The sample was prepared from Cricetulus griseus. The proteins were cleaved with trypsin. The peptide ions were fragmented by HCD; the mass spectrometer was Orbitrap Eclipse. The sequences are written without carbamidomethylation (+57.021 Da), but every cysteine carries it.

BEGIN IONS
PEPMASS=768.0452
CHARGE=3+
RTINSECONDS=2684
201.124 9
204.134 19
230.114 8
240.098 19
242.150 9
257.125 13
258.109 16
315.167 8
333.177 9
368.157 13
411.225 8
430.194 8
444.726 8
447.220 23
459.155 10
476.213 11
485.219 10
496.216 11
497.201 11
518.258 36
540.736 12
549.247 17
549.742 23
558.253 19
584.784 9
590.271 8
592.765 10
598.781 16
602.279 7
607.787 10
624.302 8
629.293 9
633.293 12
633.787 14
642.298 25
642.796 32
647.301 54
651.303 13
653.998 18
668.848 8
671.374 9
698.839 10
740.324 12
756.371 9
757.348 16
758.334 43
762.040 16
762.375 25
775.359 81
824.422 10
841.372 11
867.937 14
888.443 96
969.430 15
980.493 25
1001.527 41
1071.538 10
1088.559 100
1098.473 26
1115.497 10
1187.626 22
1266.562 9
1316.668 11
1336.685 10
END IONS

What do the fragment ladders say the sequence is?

Precursor (3+) at m/z 768.0452: neutral mass 2301.114 Da.

Here is the y series, read from the C-terminus and starting from water plus a proton (19.018):
y2 204.134: +185.116 = possibly G + K (order not shown)
y3 333.177: +129.043 = E
y4 447.220: +114.043 = N
y5 518.258: +71.038 = A
y6 647.301: +129.043 = E
y7 775.359: +128.058 = Q
y8 888.443: +113.084 = L/I
y9 1001.527: +113.084 = L/I
y10 1088.559: +87.032 = S
y11 1187.626: +99.067 = V
y12 1316.668: +129.042 = E
How far from the last y ion to MH+? 985.45 = residues left unassigned

For the b series, read from the N-terminus and start from a proton (1.007):
b2 257.125: +256.118 = maybe Q + Q
b? 757.348: +500.223 = residues left unassigned
b? 1115.497: +358.149 = residues left unassigned

From b 757.348, y 1316.668 and the neutral mass: 229.11 = possibly Q + T (order not shown)

These singly charged ions give only part of the sequence: {256.118}{500.223}{229.11}EVSLLQEANE{185.116}. Read L as L or I.

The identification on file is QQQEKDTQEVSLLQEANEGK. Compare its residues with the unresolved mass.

QQ weighs 256.117, for the gap of 256.118.
QEKD weighs 500.223, for the gap of 500.223.
TQ weighs 229.106, for the gap of 229.11.
GK weighs 185.116, for the gap of 185.116.
Calculated mass 2301.108 Da; observed 2301.114 Da.

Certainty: 0.99
Matched peaks: 204.134 -> y2; 333.177 -> y3; 447.220 -> y4; 518.258 -> y5; 647.301 -> y6; 775.359 -> y7; 888.443 -> y8; 444.726 -> y8++; 1001.527 -> y9; 1088.559 -> y10; 1187.626 -> y11; 1316.668 -> y12; 257.125 -> b2; 757.348 -> b6; 1115.497 -> b9; 558.253 -> b9++; 607.787 -> b10++; 651.303 -> b11++; 315.167 -> y3-H2O; 430.194 -> y4-NH3; 629.293 -> y6-H2O; 758.334 -> y7-NH3; 1071.538 -> y10-NH3; 240.098 -> b2-NH3; 368.157 -> b3-NH3; 496.216 -> b4-H2O; 497.201 -> b4-NH3; 740.324 -> b6-NH3; 841.372 -> b7-NH3; 969.430 -> b8-NH3; 485.219 -> b8-NH3++; 1098.473 -> b9-NH3; 549.247 -> b9-H2O++; 549.742 -> b9-NH3++; 598.781 -> b10-H2O++; 642.298 -> b11-H2O++; 642.796 -> b11-NH3++; 698.839 -> b12-H2O++; 762.040 -> precursor-H2O+++; 762.375 -> precursor-NH3+++; 201.124 -> SL internal; 230.114 -> TQ internal; 242.150 -> LQ internal; 258.109 -> QE internal